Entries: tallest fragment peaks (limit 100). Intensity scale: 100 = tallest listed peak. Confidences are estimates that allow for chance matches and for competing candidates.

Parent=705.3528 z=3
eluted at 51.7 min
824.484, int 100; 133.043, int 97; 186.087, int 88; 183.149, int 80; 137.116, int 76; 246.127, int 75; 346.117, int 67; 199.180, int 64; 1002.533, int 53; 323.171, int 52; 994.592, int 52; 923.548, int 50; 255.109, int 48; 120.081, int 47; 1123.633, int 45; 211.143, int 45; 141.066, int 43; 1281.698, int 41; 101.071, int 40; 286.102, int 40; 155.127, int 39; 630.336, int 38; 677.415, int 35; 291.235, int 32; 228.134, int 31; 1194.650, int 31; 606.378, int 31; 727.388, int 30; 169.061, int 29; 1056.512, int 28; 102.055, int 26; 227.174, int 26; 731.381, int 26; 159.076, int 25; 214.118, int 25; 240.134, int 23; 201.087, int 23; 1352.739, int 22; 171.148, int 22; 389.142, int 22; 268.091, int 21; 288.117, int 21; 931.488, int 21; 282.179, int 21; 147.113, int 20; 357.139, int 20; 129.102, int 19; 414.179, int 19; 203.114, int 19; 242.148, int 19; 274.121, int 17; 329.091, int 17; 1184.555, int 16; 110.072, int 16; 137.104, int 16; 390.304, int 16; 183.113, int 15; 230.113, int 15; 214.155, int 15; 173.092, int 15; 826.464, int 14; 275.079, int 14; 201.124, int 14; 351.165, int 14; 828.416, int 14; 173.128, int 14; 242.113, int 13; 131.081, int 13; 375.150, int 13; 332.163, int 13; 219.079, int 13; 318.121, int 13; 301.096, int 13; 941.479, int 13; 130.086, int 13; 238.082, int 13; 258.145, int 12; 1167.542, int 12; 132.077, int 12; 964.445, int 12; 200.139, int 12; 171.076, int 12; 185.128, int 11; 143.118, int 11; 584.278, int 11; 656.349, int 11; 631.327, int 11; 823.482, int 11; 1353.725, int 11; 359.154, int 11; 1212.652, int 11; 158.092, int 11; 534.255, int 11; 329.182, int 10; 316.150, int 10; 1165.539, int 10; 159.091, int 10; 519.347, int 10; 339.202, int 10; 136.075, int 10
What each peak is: 824.484 y7, 133.043 imm(C(cam)), 186.087 b2, 137.116 y1-H2O, 346.117 b3, 994.592 y9, 923.548 y8, 120.081 imm(F), 1123.633 y10, 1281.698 y12, 155.127 y1, 677.415 y6, 291.235 y2, 606.378 y5, 727.388 y14++, 169.061 b2-NH3, 102.055 imm(E), 1352.739 y13, 288.117 SAE internal, 329.091 b3-NH3, 390.304 y3, 230.113 ASA internal, 828.416 y16++, 375.150 DSTA internal, 318.121 a3, 359.154 ASAE internal, 158.092 a2, 316.150 IDS internal, 519.347 y4
Suggested sequence: ANC(+57.02)IDSTASAEAVFASEVK(+8.01)K(+8.01), very high, 99%
Modified residues: carbamidomethylation on C3, a heavy SILAC label on K19 and a heavy SILAC label on K20
Chemical formula: C76[13C]12H144N20[15N]4O33S
Precursor error: +1.6 ppm
Bonds covered: 16 of 19
Source protein: rRNA 2'-O-methyltransferase fibrillarin (FBL, P22087)
Species: Homo sapiens
Observed mass: 2113.037 Da

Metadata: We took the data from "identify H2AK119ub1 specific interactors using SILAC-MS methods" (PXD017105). This one is from Homo sapiens. Digested with trypsin. The mass spectrometer used was Q Exactive, with HCD as the fragmentation method.